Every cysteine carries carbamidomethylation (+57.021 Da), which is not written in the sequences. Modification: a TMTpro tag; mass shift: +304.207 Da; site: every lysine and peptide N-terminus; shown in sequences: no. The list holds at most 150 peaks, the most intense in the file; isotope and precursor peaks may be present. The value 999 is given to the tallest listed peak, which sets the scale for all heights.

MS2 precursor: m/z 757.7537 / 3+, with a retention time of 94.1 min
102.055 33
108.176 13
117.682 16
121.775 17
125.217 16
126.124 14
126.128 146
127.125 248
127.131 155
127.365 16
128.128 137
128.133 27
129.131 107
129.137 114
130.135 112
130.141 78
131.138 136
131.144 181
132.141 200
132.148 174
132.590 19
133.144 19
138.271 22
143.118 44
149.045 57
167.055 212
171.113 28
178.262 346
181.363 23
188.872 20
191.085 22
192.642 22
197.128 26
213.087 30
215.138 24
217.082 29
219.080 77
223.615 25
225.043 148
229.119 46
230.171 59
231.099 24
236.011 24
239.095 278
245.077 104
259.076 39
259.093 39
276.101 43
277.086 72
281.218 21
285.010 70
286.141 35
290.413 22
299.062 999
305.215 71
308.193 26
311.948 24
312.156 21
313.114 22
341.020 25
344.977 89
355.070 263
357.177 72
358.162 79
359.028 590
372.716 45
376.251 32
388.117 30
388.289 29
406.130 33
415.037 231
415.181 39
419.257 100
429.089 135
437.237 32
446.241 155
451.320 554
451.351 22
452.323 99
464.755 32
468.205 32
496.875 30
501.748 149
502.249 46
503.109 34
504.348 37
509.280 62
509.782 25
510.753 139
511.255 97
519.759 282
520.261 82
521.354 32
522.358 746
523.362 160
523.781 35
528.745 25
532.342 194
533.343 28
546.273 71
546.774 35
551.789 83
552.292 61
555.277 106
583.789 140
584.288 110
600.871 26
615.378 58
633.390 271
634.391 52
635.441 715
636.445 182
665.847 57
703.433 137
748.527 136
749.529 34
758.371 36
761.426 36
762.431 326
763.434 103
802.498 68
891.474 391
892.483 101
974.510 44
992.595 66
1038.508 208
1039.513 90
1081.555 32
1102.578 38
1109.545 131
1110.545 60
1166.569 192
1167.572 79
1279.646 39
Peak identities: y(1) (451.320), y(2) (522.358), y(3) (635.441), y(4) (748.527), y(6) (992.595), b(1) (419.257), b(2) (532.342), b(3) (633.390), b(4) (762.431), b(5) (891.474), b(6) (1038.508), b(7) (1109.545), b(8) (1166.569), b(9) (1279.646), b(3)-H2O (615.378), b(6)-CH4SO (974.510), b(8)-CH4SO (1102.578), a(2) (504.348), a(7) (1081.555), internal M[+15.9949]AG (276.101), internal GLD (286.141), internal AGLD (357.177), internal LDE (358.162), internal EEM[+15.9949]-H2O (388.117), internal EEM[+15.9949] (406.130), internal GLDE (415.181), imm E (102.055), intact tag (305.215), reporter (126.124), reporter (126.128), reporter (127.125), reporter (127.131), reporter (128.128), reporter (128.133), reporter (129.131), reporter (129.137), reporter (130.135), reporter (130.141), reporter (131.138), reporter (131.144), reporter (132.141), reporter (132.148), reporter (133.144), y(1) M+1 (452.323), y(2) M+1 (523.362), b(2) M+1 (533.343), b(3) M+1 (634.391), y(3) M+1 (636.445), y(4) M+1 (749.529), b(4) M+1 (763.434), b(5) M+1 (892.483), b(6) M+1 (1039.513), b(7) M+1 (1110.545), b(8) M+1 (1167.572)
Leading candidate: NLTEEM[+15.9949]AGLDEIIAK [very high]
Monoisotopic mass: 2270.2325 Da; Explained intensity: 52%; Backbone bonds with an ion: 13 of 14; Protein match: Myosin-6 (Myh6, Q02566); Position in protein: 979-993; Protein's organism: Mus musculus; Order not fixed by the main ion series: D10-E11

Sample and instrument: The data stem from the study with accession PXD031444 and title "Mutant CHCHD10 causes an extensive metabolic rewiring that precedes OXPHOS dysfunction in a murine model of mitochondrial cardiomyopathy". Origin (species): Mus musculus. Experimental condition: material: heart. The protein sample was treated with trypsin for digestion. Which instrument and fragmentation? Orbitrap Fusion Lumos and HCD.